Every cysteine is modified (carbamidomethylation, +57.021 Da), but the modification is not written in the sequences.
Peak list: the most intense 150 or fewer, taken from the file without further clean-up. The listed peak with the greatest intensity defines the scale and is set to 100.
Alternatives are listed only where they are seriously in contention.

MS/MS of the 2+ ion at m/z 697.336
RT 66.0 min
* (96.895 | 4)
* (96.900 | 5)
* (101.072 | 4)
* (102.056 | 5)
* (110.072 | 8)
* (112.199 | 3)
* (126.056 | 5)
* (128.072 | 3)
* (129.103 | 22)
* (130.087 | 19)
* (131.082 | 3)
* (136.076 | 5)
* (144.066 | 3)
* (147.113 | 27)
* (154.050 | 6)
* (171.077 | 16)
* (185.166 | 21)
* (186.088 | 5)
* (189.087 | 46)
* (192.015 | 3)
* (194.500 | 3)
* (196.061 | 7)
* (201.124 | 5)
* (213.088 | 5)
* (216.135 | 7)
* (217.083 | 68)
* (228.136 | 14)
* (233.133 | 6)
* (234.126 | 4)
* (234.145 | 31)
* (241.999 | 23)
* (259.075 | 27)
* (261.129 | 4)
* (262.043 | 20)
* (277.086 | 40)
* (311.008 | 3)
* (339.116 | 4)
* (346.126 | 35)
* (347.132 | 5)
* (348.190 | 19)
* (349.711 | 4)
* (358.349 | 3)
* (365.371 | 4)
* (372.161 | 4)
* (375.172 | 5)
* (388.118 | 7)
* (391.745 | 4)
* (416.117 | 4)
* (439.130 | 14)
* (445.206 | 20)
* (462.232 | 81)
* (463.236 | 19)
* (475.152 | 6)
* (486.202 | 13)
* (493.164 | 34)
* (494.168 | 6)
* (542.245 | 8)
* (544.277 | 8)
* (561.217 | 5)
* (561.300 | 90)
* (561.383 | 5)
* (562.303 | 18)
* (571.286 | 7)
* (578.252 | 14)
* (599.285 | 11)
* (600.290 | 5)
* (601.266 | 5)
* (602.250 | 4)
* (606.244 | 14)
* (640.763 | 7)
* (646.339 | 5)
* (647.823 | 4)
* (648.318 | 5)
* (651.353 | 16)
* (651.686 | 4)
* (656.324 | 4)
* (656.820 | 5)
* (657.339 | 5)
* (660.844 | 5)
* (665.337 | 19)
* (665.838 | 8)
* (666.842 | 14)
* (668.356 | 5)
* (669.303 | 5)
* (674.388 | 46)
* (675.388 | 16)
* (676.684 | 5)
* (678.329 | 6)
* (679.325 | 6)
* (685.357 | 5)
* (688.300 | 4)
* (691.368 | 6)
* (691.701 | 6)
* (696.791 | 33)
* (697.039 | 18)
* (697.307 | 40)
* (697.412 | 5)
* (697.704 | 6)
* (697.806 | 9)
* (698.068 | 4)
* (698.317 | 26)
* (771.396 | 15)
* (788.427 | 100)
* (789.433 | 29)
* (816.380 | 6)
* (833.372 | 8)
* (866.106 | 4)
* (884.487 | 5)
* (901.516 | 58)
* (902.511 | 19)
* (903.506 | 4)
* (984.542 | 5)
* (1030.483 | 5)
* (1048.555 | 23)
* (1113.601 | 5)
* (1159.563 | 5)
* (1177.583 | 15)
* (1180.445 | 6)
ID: SEEM(ox)LNIVNNSK
Confidence: almost certain
Modified residues: oxidation on M4
Calculated monoisotopic mass: 1392.6555 Da
Explained intensity: 65%
Peaks accounted for:
147.113 → y1
234.145 → y2
348.190 → y3
462.232 → y4
561.300 → y5
674.388 → y6
788.427 → y7
901.516 → y8
1048.555 → y9
1177.583 → y10
217.083 → b2
346.126 → b3
493.164 → b4
606.244 → b5
833.372 → b7
129.103 → y1-H2O
130.087 → y1-NH3
216.135 → y2-H2O
445.206 → y4-NH3
544.277 → y5-NH3
771.396 → y7-NH3
884.487 → y8-NH3
475.152 → b4-H2O
542.245 → b5-CH4SO
189.087 → a2
578.252 → a5
665.337 → parent-CH4SO^2+
228.136 → LN internal
233.133 → M(ox)L-CO internal
259.075 → EM(ox)-H2O internal
261.129 → M(ox)L internal
277.086 → EM(ox) internal
375.172 → M(ox)LN internal
102.056 → E immonium
347.132 → b3 13C
463.236 → y4 13C
494.168 → b4 13C
562.303 → y5 13C
665.838 → parent-CH4SO^2+ 13C
675.388 → y6 13C
789.433 → y7 13C
902.511 → y8 13C
903.506 → y8 13C2

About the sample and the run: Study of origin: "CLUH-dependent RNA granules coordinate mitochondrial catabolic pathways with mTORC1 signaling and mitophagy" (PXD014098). Species: Mus musculus. Experimental condition: material: primary hepatocytes; genotype: liver-specific Cluh knockout. For digestion, trypsin was used. Fragment spectra were generated by HCD and measured on Q Exactive.